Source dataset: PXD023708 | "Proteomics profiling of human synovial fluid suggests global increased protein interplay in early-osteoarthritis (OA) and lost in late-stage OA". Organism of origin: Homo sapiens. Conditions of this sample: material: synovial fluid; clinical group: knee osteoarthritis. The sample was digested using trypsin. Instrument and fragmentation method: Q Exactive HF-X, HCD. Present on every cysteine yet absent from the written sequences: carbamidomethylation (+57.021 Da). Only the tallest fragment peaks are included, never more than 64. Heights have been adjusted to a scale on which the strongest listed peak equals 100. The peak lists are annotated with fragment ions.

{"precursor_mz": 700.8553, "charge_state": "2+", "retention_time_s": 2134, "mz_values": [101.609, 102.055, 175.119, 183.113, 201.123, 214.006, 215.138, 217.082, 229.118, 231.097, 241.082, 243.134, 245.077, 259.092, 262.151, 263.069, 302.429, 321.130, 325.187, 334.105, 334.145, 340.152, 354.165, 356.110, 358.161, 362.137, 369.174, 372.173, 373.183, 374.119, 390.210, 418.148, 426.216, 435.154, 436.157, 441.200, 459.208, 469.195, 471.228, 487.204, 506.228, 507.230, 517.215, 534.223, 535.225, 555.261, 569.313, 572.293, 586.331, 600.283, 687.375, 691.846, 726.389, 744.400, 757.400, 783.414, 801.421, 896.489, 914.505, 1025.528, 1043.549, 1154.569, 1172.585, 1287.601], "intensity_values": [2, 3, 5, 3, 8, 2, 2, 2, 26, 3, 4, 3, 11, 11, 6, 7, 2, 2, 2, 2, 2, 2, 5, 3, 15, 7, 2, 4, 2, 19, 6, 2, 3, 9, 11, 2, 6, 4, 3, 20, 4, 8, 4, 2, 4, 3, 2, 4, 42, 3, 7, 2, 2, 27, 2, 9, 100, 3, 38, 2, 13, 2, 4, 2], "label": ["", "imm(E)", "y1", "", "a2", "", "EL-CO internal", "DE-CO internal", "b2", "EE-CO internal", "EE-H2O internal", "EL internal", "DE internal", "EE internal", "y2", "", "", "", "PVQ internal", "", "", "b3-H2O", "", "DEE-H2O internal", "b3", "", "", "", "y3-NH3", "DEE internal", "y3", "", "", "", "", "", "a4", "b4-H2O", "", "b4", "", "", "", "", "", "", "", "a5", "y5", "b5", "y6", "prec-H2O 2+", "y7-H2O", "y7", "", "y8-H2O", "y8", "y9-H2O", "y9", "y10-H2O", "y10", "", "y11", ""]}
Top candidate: LDEELGGTPVQSR
Conf.: 99%
Modifications: none; Elemental formula: C58H97N17O23; Theoretical neutral mass: 1399.6943 Da; Bond coverage: 10 of 12; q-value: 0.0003; Source protein: Gelsolin (GSN, P06396); Species: Homo sapiens; Observed mass: 1399.696 Da; Peptide ends: one end was not made by the enzyme; Order not shown by the fragments: L1-D2, P9-V10